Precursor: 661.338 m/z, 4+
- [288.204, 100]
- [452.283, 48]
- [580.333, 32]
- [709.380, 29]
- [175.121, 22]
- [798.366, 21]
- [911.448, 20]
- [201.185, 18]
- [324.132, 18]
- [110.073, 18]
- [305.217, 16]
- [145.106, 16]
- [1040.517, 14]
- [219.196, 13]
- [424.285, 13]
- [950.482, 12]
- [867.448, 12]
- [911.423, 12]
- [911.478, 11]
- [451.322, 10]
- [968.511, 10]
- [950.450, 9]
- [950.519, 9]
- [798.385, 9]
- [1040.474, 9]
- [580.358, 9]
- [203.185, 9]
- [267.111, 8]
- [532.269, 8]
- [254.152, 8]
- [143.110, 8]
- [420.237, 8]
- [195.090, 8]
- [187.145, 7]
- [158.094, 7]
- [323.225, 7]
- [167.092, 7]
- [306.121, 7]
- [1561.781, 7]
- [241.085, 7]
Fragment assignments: 175.12 is y1+ +R; 288.20 is y2+ +I; 532.27 is y4+ +ED; 798.37 is y6+ +HE; 911.45 is y7+ +L; 1040.52 is y8+ +E; 1561.78 is y13+; 452.28 is b1+ +[iTRAQ8plex]-F; 580.33 is b2+ +Q; 709.38 is b3+ +E; 867.45 is b5+ +TG; 968.51 is b6+ +T; 158.09 is y1-NH3+; 950.48 is b6-H2O+; 424.29 is a1+; 167.09 is int(GH-CO); 195.09 is int(GH); 267.11 is int(HE); 306.12 is int(EGH-H2O); 324.13 is int(EGH); 110.07 is imm. H
Peptide call: [iTRAQ8plex]-FQETGTIVVEGHELHEEDIR (0.99)
Theoretical neutral mass: 2641.3291 Da; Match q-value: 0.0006; Taxon: Felis catus

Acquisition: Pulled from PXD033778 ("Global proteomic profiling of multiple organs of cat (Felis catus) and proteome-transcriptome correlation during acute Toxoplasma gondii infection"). The sample is from Felis catus. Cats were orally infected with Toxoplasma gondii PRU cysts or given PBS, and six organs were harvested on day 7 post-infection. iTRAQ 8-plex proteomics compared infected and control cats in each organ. Sample conditions: time: 7 days post-infection. Proteins were cut into peptides with trypsin. The instrument in this experiment was TripleTOF 5600.